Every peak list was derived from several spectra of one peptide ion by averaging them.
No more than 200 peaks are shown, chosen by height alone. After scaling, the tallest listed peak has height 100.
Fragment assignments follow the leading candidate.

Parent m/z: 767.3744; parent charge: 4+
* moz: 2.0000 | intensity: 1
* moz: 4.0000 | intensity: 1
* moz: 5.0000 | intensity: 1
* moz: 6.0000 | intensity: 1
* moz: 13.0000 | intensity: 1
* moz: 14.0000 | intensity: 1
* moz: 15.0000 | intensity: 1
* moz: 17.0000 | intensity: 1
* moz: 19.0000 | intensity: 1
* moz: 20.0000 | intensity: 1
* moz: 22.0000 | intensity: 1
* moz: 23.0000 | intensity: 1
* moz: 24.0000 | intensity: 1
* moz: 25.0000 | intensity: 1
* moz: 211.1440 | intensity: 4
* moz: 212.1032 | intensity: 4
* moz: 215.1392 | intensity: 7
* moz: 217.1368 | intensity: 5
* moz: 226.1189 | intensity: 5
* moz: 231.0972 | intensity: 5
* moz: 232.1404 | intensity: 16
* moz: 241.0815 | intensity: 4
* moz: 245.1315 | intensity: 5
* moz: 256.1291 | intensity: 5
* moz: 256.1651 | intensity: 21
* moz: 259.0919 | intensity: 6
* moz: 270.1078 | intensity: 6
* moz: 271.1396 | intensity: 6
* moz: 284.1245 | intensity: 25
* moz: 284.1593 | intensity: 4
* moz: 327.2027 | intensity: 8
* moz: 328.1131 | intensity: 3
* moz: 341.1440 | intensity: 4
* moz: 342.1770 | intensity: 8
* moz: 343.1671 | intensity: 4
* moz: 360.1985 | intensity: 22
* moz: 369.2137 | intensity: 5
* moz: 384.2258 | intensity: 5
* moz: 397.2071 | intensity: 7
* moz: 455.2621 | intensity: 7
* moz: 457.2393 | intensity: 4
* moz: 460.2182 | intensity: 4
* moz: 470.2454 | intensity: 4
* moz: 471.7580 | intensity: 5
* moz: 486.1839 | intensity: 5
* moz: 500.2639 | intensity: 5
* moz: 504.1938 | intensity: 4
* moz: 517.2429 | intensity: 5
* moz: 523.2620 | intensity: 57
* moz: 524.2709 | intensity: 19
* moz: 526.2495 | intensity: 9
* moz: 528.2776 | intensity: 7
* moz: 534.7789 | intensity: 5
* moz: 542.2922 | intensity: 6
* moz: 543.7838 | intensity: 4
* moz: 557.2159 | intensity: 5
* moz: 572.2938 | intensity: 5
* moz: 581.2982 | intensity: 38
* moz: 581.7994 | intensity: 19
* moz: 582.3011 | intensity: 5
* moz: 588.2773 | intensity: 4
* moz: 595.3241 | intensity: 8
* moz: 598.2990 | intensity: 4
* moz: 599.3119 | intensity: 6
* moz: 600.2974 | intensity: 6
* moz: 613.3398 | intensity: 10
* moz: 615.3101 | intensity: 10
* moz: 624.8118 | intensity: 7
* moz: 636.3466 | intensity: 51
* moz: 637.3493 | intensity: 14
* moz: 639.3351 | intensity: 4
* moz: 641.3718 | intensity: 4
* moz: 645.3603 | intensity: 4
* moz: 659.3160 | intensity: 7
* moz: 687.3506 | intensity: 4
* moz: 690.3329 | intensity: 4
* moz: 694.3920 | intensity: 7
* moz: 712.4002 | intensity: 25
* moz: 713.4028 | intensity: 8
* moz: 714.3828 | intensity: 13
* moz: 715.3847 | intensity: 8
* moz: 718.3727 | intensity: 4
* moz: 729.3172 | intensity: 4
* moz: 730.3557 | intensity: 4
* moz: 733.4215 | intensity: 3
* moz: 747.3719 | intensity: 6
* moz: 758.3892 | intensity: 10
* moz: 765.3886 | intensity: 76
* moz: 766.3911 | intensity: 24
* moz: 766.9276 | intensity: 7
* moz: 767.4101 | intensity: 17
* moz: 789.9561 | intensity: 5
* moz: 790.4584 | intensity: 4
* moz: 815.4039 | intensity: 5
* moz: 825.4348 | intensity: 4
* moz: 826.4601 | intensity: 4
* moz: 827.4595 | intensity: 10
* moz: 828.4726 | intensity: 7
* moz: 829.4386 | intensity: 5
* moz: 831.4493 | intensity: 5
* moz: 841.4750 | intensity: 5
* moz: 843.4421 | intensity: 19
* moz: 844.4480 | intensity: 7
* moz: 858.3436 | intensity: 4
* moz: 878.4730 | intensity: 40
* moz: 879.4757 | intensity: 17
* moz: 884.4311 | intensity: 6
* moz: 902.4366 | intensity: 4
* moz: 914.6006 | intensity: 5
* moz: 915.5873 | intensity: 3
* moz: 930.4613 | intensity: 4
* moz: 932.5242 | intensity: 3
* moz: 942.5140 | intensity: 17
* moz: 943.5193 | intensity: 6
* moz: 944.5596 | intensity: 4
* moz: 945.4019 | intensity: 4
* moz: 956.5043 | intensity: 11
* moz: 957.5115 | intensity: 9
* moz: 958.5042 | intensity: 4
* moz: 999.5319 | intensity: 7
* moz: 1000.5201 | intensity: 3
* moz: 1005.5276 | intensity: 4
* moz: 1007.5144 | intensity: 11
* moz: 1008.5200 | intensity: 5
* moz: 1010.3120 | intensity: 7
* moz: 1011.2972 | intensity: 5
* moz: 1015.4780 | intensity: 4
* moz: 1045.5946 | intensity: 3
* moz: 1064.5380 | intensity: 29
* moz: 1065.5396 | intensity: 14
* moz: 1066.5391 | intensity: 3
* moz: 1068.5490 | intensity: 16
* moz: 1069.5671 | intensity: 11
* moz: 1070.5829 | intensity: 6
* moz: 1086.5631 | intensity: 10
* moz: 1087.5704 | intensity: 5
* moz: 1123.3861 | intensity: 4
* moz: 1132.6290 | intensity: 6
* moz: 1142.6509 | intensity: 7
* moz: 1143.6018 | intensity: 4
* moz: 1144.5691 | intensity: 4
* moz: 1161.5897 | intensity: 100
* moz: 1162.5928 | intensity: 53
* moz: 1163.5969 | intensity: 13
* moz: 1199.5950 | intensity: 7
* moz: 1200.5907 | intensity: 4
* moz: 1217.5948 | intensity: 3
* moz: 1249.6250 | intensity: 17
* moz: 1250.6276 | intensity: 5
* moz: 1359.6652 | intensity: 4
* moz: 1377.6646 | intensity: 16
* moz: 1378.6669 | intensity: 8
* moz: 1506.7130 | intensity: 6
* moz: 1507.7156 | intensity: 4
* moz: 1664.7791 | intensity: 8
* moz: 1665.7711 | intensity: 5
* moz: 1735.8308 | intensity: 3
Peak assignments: y2 +GR (232.14); y3 +Q (360.20); y4 +Y (523.26); y5 +L (636.35); y6 +E (765.39); y7 +I (878.47); y8 +E (1007.51); y9 +G (1064.54); y10 +P (1161.59); y10 2+ (581.30); y11 2+ +S (624.81); y12 +E (1377.66); y13 +E (1506.71); y15 +GT (1664.78); b3 +IAA (256.17); b5 +GA (384.23); b7 +SA (542.29); y6-H2O (747.37); y10-NH3 (1144.57); y10-H2O 2+ (572.29); y12-H2O (1359.67); ML-CO internal (217.14); TE internal (231.10); EE-H2O internal (241.08); ML internal (245.13); EE internal (259.09); AAGA internal (271.14); PGE internal (284.12); PGEI internal (397.21); PGEIE internal (526.25); PGEIEL internal (639.34); y4 iso1 (524.27); y10 2+ iso1 (581.80); y10 2+ iso2 (582.30); y5 iso1 (637.35); y6 iso1 (766.39); y7 iso1 (879.48); y8 iso1 (1008.52); y9 iso1 (1065.54); y9 iso2 (1066.54); y10 iso1 (1162.59); y10 iso2 (1163.60); y12 iso1 (1378.67); y13 iso1 (1507.72); y15 iso1 (1665.77)
Best candidate: IAAGASAVM[+15.9949]VGS[+56.0262]MLAGTEESPGEIELYQGR
How sure: moderate
Alternative assignments: IAAGASAVMVGS[+56.0262]M[+15.9949]LAGTEESPGEIELYQGR - very weak
These differ only in where the modification sits.
Protein match: Inosine-5'-monophosphate dehydrogenase (guaB, P0ADG7); Location: 351-380; Organism: Escherichia coli

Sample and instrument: Source organism: Escherichia coli. MS2 fragmentation method: HCD.